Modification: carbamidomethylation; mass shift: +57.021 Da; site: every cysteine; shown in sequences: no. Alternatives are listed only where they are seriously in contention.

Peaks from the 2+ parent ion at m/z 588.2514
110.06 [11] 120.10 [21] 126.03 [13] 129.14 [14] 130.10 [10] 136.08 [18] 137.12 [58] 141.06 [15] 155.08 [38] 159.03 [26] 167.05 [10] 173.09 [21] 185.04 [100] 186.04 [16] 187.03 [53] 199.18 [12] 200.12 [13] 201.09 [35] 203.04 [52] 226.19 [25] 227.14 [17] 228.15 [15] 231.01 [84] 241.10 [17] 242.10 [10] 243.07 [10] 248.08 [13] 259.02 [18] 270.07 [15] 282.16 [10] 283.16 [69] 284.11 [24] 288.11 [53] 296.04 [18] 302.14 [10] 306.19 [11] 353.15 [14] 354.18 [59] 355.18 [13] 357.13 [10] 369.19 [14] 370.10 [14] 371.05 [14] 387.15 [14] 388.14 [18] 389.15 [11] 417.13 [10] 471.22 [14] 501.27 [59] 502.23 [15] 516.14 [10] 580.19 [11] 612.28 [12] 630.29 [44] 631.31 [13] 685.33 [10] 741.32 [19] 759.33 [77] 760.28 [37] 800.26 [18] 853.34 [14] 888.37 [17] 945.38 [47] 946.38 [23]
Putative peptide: DDGEEEFAGAK[Label:13C(6)15N(2)]
Confidence: secure
Next best: n/a
Formula: C42[13C]6H70N10[15N]2O22; Matched intensity: 54%; Backbone bonds with an ion: 9 of 10; Taxon: Homo sapiens
Labelled peaks: 155.08 (y1) | 226.19 (y2) | 283.16 (y3) | 354.18 (y4) | 501.27 (y5) | 630.29 (y6) | 759.33 (y7) | 888.37 (y8) | 945.38 (y9) | 231.01 (b2) | 288.11 (b3) | 417.13 (b4) | 137.12 (y1-H2O) | 612.28 (y6-H2O) | 741.32 (y7-H2O) | 270.07 (b3-H2O) | 203.04 (a2) | 120.10 (immonium F) | 355.18 (y4+i) | 502.23 (y5+i) | 631.31 (y6+i) | 760.28 (y7+i) | 946.38 (y9+i)

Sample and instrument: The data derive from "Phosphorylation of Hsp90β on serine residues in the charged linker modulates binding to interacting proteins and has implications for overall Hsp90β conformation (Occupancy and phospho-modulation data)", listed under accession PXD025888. The sample originates from Homo sapiens. Mass spectrometer used: Orbitrap Fusion. The fragment scans are low resolution (about ±0.5 m/z).